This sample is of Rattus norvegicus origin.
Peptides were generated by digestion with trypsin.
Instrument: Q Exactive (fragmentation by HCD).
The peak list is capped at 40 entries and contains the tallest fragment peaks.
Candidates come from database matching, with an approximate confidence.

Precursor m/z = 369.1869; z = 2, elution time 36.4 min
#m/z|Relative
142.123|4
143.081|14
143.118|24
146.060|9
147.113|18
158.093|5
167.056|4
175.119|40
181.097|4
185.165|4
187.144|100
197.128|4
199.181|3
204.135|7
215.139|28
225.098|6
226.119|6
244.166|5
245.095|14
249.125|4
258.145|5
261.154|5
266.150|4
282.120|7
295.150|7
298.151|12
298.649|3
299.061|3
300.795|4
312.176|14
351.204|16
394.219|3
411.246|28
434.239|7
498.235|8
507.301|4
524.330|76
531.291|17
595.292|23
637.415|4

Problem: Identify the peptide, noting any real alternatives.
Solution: AAPM[Oxidation]FGK
Reliability: almost certain, 99%

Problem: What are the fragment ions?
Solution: {"147.113": "y1", "204.135": "y2", "351.204": "y3", "498.235": "y4", "595.292": "y5", "298.151": "y5²⁺", "143.081": "b2", "434.239": "y4-CH4SO", "531.291": "y5-CH4SO", "266.150": "y5-CH4SO²⁺"}

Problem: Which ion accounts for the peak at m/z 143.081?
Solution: Peak at m/z 143.081, assigned b2: the first 2 residues (AA), charge 1+.

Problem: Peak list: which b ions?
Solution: b2.

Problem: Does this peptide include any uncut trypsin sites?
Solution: No missed cleavages.